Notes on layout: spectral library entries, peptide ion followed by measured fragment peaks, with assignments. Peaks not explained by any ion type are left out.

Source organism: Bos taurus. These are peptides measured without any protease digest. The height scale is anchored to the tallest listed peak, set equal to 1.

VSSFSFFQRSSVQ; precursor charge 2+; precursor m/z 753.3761
120.080 [0.10] [imm. F]
130.049 [0.10] [y1-NH3]
147.076 [0.32] [y1]
159.113 [0.05] [a2]
187.107 [0.11] [b2]
207.113 [0.07] [int(SF-CO)]
235.108 [0.05] [int(SF)]
246.144 [0.12] [y2]
256.128 [0.15] [b3-H2O]
274.139 [0.05] [b3]
403.197 [0.06] [b4-H2O]
490.228 [0.05] [b5-H2O]
576.307 [0.14] [y5]
621.798 [0.05] [b11-H2O^2]
704.366 [0.26] [y6]
834.412 [0.05] [y7-NH3]
851.435 [0.60] [y7]
998.500 [0.54] [y8]
1068.522 [0.04] [b9-H2O]
1085.532 [1.00] [y9]
1173.563 [0.19] [b10]
1232.596 [0.14] [y10]
1242.589 [0.05] [b11-H2O]
1260.594 [0.25] [b11]
1301.625 [0.10] [y11-H2O]
1331.668 [0.09] [a12]
1359.661 [0.40] [b12]
1406.667 [0.15] [y12]
How sure: high

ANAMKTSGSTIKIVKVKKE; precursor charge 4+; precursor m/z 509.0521
158.092 [0.03] [a2]
169.060 [0.06] [b2-NH3]
257.196 [0.03] [int(KK)]
276.154 [0.05] [y2]
395.934 [0.03] [y10^3]
503.317 [0.05] [y4]
730.482 [0.06] [y6]
843.565 [0.06] [y7]
971.657 [0.11] [y8]
1329.840 [0.12] [y12]
1416.869 [0.19] [y13]
1517.919 [0.55] [y14]
1646.016 [0.34] [y15]
1777.047 [0.25] [y16]
1848.091 [1.00] [y17]
1962.132 [0.66] [y18]
How sure: high

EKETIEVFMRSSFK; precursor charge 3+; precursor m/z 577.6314
120.081 [0.06] [imm. F]
129.102 [0.28] [y1-H2O]
147.113 [0.04] [y1]
240.134 [0.14] [b2-H2O]
369.175 [0.03] [b3-H2O]
387.186 [0.02] [b3]
755.383 [0.03] [y6]
902.453 [0.09] [y7]
1001.522 [0.13] [y8]
1130.562 [0.22] [y9]
1243.646 [0.21] [y10]
1344.694 [0.36] [y11]
1455.715 [0.13] [y12-H2O]
1473.736 [1.00] [y12]
1601.832 [0.17] [y13]
1730.871 [0.51] [prec]
How sure: high